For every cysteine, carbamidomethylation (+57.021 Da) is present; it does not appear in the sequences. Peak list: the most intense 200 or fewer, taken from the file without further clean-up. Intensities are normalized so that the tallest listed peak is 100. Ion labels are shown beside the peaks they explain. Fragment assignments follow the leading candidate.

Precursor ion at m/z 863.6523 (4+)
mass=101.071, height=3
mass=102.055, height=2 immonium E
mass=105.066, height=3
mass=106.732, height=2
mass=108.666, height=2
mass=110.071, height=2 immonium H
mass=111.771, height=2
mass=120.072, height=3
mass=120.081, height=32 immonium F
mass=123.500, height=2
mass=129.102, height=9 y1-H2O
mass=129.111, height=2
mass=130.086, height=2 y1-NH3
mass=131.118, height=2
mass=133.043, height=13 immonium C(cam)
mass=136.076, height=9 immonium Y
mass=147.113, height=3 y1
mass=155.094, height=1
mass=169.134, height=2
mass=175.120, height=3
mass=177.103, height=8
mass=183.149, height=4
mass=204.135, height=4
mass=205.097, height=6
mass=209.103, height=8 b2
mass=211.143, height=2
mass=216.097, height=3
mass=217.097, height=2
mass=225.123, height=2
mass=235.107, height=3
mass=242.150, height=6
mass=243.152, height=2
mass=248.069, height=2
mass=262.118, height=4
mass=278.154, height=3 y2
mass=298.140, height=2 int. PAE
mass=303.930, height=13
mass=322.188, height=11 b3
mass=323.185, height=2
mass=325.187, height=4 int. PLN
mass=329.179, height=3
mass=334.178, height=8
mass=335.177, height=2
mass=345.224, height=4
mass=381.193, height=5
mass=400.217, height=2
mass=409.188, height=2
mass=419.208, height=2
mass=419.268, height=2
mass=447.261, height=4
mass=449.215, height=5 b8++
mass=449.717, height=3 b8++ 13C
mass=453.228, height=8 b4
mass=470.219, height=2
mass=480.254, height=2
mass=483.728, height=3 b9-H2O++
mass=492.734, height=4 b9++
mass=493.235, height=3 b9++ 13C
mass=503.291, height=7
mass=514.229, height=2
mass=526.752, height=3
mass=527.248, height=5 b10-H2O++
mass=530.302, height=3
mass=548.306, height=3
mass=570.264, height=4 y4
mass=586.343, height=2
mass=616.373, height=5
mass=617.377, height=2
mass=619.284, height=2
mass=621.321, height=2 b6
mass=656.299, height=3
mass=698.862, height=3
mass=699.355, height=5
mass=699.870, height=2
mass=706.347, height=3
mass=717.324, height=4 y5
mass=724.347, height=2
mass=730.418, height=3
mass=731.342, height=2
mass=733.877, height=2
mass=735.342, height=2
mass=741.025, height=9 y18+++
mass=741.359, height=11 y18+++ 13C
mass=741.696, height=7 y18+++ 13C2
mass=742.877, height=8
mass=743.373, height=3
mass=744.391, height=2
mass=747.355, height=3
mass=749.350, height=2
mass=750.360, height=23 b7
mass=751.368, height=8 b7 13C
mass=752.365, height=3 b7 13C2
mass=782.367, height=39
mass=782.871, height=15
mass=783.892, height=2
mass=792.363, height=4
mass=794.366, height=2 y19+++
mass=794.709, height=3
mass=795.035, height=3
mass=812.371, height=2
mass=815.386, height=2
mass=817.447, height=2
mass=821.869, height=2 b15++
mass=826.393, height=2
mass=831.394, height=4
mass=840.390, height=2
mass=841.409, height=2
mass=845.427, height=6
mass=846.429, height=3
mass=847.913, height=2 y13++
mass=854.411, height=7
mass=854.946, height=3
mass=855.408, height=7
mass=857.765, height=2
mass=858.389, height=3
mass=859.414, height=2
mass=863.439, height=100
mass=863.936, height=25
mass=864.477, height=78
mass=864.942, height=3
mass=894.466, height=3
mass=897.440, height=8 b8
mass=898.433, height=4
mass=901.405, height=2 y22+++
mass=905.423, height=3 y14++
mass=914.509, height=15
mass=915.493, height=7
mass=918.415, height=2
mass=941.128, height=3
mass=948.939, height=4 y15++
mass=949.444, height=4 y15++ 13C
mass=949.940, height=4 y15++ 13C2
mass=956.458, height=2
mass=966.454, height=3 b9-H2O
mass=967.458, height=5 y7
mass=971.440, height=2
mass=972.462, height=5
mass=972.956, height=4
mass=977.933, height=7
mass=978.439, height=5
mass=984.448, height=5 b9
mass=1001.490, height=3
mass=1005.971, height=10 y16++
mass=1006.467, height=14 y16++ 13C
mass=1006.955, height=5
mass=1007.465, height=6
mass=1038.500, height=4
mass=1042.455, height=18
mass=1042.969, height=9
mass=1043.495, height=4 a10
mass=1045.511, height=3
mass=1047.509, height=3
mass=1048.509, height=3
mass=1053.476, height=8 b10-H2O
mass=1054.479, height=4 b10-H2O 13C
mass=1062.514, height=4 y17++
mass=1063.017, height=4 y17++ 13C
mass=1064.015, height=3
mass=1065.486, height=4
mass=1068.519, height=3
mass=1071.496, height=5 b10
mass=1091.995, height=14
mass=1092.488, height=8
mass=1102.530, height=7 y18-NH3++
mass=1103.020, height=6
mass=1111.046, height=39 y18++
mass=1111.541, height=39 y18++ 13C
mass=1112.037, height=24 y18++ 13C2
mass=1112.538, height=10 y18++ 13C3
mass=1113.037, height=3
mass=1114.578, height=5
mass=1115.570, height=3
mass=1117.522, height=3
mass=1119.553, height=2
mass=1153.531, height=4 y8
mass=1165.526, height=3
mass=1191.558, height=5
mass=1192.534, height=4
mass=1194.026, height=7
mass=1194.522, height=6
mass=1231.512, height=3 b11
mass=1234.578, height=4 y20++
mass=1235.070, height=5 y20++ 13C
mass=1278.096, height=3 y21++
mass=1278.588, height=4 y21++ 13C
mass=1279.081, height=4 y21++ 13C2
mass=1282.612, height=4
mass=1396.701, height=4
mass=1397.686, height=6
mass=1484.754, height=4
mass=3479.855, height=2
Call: AHIMPAEFSSCPLNSDEAVNKWLHFYEMK - 99%
Calculated mass: 3450.5835 Da; Precursor mass error: -1.0 ppm; Bonds covered: 20 of 28; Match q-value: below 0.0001; Observed mass: 3450.580 Da; Order not fixed by the main ion series: A1-H2, P5-A6, E17-K21, L23-H24, Y26-E27

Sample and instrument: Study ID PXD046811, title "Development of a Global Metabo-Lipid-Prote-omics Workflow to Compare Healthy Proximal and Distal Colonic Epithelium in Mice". Derived from Mus musculus. Sample details: genotype: wild type; health: healthy. The digestion used trypsin. Mass spectrometer: Q Exactive HF-X. Fragmentation method: HCD.